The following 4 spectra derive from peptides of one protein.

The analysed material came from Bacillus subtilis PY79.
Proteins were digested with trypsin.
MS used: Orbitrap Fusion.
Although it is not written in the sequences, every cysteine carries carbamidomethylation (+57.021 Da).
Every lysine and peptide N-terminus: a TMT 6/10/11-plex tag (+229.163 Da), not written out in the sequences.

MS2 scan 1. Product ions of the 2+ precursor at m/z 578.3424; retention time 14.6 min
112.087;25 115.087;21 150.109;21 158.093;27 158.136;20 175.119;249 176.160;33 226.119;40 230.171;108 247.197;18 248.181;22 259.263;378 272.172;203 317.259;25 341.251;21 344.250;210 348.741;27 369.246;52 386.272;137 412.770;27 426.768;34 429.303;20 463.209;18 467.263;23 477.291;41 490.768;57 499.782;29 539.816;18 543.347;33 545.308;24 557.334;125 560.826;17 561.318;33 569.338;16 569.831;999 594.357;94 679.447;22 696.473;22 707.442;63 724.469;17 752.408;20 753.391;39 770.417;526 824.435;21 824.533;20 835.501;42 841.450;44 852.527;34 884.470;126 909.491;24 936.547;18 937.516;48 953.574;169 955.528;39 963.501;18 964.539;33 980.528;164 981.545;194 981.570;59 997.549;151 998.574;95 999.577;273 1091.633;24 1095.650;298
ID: RPQLQER (0.99)
Fragment assignments: 112.09 (immonium R-NH3), 158.09 (y1-NH3), 175.12 (y1), 226.12 (int(PQ)), 230.17 (intact tag), 386.27 (b1), 426.77 (b5++), 467.26 (int(PQLQ)), 545.31 (y4), 569.34 (p-H2O++), 569.83 (p-NH3++), 594.36 (b3-NH3), 696.47 (a4), 707.44 (b4-NH3), 724.47 (b4), 752.41 (y6-H2O), 753.39 (y6-NH3), 770.42 (y6), 824.53 (a5), 835.50 (b5-NH3), 852.53 (b5), 953.57 (a6), 964.54 (b6-NH3), 981.57 (b6)

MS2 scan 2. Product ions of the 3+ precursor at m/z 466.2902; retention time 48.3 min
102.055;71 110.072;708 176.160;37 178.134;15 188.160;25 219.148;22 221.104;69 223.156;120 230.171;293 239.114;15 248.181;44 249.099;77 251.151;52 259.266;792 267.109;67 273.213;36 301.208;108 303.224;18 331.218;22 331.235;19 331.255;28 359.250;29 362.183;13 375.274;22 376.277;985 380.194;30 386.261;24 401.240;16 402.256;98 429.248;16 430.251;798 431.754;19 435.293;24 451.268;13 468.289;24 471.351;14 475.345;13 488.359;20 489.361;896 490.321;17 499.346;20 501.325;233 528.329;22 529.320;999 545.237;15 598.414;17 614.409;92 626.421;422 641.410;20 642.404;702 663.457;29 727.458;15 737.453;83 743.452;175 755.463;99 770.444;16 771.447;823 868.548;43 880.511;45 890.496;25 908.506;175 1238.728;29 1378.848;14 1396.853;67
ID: AEVLEHIK (0.99)
Fragment assignments: 102.06 (immonium E), 110.07 (immonium H), 223.16 (int(HI-CO)), 230.17 (intact tag), 239.11 (int(EH-CO)), 249.10 (int(EH-H2O)), 251.15 (int(HI)), 267.11 (int(EH)), 273.21 (a1), 301.21 (b1), 359.25 (y1-NH3), 362.18 (int(LEH-H2O)), 376.28 (y1), 380.19 (int(LEH)), 402.26 (a2), 430.25 (b2), 471.35 (y2-H2O), 489.36 (y2), 501.33 (a3), 529.32 (b3), 614.41 (a4), 626.42 (y3), 642.40 (b4), 737.45 (y4-H2O), 743.45 (a5), 755.46 (y4), 771.45 (b5), 868.55 (y5), 880.51 (a6), 890.50 (b6-H2O), 908.51 (b6), 1396.85 (p)

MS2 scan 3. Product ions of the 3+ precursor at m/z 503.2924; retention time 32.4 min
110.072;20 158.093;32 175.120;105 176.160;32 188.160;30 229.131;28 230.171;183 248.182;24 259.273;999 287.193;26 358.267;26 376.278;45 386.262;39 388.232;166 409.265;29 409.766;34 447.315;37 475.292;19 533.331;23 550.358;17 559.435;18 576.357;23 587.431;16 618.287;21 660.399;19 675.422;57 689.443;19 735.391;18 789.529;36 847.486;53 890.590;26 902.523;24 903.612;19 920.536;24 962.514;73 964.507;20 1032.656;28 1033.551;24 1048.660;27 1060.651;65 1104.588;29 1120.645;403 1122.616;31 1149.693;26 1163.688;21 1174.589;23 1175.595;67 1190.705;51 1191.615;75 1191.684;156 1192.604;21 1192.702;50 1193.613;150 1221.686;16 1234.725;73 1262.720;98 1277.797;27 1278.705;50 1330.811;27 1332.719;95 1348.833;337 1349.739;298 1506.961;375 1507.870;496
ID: GVFKDDAAAR (0.99)
Fragment assignments: 158.09 (y1-NH3), 175.12 (y1), 229.13 (y2-NH3), 230.17 (intact tag), 287.19 (b1), 358.27 (a2), 386.26 (b2), 388.23 (y4), 533.33 (b3), 618.29 (y6), 735.39 (int(FKDD)), 890.59 (b4), 1120.65 (b6), 1122.62 (y8), 1163.69 (a7), 1191.68 (b7), 1221.69 (y9), 1234.73 (a8), 1262.72 (b8), 1507.87 (p)

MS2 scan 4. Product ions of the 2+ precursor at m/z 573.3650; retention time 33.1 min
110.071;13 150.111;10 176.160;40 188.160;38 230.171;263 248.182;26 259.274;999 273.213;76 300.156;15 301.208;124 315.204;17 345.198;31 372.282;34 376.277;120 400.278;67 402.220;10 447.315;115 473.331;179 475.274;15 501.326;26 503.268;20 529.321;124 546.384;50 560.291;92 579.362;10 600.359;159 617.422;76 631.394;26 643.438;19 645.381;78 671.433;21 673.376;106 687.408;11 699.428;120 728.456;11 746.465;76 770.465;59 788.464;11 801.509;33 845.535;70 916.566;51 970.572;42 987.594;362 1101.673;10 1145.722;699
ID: AVEAVAK (0.90)
Fragment assignments: 230.17 (intact tag), 273.21 (a1), 300.16 (int(VEA)), 301.21 (b1), 372.28 (a2), 376.28 (y1), 400.28 (b2), 447.32 (y2), 501.33 (a3), 529.32 (b3), 546.38 (y3), 600.36 (b4), 617.42 (y4), 671.43 (a5), 699.43 (b5), 728.46 (y5-H2O), 746.47 (y5), 770.47 (b6), 845.54 (y6)

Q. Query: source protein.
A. GTP cyclohydrolase 1 (folE, P19465).

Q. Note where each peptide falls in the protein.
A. AVEAVAK (109-115), RPQLQER (116-122), GVFKDDAAAR (170-179), AEVLEHIK (180-187).

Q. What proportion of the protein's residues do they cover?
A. Of the 190 residues in the protein, the peptides cover 32, or 17%.